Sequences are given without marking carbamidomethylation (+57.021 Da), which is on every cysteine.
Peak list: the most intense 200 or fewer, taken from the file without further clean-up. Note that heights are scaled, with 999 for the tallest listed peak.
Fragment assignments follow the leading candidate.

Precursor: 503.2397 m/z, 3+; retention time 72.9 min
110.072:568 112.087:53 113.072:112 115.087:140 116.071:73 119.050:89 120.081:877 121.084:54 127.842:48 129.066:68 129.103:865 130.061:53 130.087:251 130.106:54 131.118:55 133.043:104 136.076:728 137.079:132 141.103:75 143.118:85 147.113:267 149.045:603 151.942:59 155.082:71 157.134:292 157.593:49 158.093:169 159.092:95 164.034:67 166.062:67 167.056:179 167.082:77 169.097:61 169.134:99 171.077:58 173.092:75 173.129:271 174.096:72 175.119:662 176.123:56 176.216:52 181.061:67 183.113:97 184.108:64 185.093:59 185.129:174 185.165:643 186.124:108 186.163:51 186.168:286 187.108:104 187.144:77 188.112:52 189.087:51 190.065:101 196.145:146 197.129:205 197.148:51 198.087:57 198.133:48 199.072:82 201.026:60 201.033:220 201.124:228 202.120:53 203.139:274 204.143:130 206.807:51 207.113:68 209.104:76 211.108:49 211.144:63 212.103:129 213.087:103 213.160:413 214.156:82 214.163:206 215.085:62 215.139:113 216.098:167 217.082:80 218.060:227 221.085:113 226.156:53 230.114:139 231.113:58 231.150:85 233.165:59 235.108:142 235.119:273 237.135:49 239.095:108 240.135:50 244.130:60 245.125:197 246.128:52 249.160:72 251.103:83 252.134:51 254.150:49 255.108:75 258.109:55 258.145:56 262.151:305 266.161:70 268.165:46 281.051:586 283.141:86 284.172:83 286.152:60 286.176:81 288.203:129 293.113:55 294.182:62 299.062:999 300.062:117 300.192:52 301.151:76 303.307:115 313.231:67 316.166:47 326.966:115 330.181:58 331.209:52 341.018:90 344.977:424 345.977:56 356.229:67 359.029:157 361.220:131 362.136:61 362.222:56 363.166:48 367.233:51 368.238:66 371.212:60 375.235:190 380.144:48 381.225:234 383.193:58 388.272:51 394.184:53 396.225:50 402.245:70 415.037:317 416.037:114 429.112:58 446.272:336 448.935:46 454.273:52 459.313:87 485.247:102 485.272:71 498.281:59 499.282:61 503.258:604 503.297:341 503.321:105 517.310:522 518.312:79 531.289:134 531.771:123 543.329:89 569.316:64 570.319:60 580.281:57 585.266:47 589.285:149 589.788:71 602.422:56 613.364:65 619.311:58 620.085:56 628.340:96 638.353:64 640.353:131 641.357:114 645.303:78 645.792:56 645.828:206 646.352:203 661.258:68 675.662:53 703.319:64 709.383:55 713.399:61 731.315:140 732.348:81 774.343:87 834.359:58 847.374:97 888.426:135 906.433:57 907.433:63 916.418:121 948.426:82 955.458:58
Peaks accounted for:
| m/z | ion |
|---|---|
| 112.087 | imm. R-NH3 |
| 133.043 | imm. C(cam) |
| 158.093 | y1-NH3 |
| 175.119 | y1 |
| 176.123 | y1 iso1 |
| 190.065 | a2 |
| 218.060 | b2 |
| 245.125 | y2-NH3 |
| 246.128 | y2-NH3 iso1 |
| 262.151 | y2 |
| 375.235 | y3 |
| 446.272 | y4 |
| 517.310 | y5 |
| 518.312 | y5 iso1 |
| 531.771 | y9 2+ |
| 580.281 | y10-H2O 2+ |
| 589.285 | y10 2+ |
| 589.788 | y10 2+ iso1 |
| 628.340 | y6-H2O |
| 645.828 | y11 2+ |
| 646.352 | y6 |
| 703.319 | a6 |
| 731.315 | b6 |
| 888.426 | y8-H2O |
| 906.433 | y8 |
| 907.433 | y8 iso1 |
Ranked matches:
1) GCIDREMEAALSR: confident
Precursor mass error: +3.6 ppm
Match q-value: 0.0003
From protein: Epiplakin (Eppk1, Q8R0W0)
Precursor neutral mass: 1506.697 Da
Probably mixed in: QLYESLMAAHVSR [z=3] - y3 361.220, y4 498.281, y5 569.316, y6 640.353

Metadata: Sample from Mus musculus. Sample conditions: strain: C57BL/6J; material: isolated lung alveolar type 2 cells; genotype: Sftpc I73T knock-in (I73T/CreERT). Protein cleavage by trypsin. Spectra were recorded on Q Exactive HF using HCD fragmentation.